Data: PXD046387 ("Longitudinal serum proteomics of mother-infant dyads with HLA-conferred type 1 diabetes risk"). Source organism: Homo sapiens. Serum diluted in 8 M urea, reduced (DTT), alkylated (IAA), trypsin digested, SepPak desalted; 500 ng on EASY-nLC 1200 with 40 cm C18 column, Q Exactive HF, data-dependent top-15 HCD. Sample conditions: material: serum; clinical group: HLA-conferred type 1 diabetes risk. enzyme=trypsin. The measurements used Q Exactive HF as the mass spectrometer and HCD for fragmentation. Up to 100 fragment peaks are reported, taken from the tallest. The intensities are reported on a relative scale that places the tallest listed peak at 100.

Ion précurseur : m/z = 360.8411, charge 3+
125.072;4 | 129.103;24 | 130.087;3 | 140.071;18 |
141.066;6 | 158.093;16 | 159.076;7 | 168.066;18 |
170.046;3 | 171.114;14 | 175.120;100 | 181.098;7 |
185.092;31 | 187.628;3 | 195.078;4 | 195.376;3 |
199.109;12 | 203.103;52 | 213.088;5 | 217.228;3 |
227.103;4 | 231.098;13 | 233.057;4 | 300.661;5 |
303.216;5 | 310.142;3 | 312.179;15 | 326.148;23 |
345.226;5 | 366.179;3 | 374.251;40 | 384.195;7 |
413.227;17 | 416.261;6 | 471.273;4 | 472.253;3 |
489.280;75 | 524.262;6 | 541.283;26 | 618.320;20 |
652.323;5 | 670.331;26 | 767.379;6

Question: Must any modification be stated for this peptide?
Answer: None.

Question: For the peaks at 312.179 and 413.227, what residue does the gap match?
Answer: The gap is 101.048, which matches threonine (T), residue mass 101.048.

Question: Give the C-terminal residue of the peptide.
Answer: R, arginine.

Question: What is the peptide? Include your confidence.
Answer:
1. DPTPEQTHR: 99%

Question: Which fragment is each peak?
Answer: 175.120 = y1; 185.092 = a2; 541.283 = y4; 670.331 = y5; 413.227 = y3; 158.093 = y1-NH3; 312.179 = y2; 171.114 = internal PT-CO; 199.109 = internal PT; 384.195 = y6++; 181.098 = internal PT-H2O; 767.379 = y6; 524.262 = y4-NH3; 652.323 = y5-H2O; 213.088 = b2; 195.078 = b2-H2O; 227.103 = internal PE

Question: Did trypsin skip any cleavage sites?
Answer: Zero.

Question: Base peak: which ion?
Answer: The ion at m/z 175.120 is y1, corresponding to the last residue (R), charge 1+.